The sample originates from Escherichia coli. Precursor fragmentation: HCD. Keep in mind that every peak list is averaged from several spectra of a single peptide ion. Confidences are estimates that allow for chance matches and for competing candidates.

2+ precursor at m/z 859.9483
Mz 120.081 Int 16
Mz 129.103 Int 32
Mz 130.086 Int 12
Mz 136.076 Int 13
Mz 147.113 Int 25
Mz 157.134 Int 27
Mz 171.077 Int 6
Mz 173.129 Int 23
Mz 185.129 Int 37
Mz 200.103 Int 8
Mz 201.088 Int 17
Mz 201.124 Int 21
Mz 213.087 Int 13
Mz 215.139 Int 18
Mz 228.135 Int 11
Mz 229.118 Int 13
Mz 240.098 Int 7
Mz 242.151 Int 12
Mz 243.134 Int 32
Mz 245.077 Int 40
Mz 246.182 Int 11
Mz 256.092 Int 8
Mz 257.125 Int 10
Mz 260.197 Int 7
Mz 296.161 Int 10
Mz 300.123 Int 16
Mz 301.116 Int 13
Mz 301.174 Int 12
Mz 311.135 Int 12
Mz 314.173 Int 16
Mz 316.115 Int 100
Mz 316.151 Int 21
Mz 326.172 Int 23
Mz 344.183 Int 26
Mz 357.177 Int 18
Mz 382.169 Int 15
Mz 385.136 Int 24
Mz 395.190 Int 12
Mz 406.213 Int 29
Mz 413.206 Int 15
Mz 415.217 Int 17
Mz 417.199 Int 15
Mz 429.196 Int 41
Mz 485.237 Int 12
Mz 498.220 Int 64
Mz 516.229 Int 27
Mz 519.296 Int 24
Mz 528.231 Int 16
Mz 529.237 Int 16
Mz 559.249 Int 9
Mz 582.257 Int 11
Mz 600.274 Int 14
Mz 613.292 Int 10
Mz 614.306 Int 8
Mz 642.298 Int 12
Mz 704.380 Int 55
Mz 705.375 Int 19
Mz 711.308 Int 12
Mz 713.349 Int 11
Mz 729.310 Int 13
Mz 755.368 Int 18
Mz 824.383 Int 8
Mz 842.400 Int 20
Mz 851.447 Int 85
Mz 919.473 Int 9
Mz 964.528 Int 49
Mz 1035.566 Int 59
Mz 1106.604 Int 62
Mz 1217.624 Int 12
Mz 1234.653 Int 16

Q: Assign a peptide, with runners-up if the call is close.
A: IAGDQQAALFGQLC[Carbamidomethyl]VK [99%]

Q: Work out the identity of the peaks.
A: 147.113 = y1, 246.182 = y2, 406.213 = y3, 519.296 = y4, 704.380 = y6, 851.447 = y7, 964.528 = y8, 1035.566 = y9, 1106.604 = y10, 1234.653 = y11, 185.129 = b2, 242.151 = b3, 357.177 = b4, 485.237 = b5, 613.292 = b6, 755.368 = b8, 129.103 = y1-H2O, 130.086 = y1-NH3, 1217.624 = y11-NH3, 157.134 = a2, 301.116 = internal GDQ, 120.081 = Imm-F, 614.306 = b6 iso1, 705.375 = y6 iso1

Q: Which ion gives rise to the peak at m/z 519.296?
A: The peak at m/z 519.296 is the ion y4, which here means the last 4 residues (LCVK), charge 1+.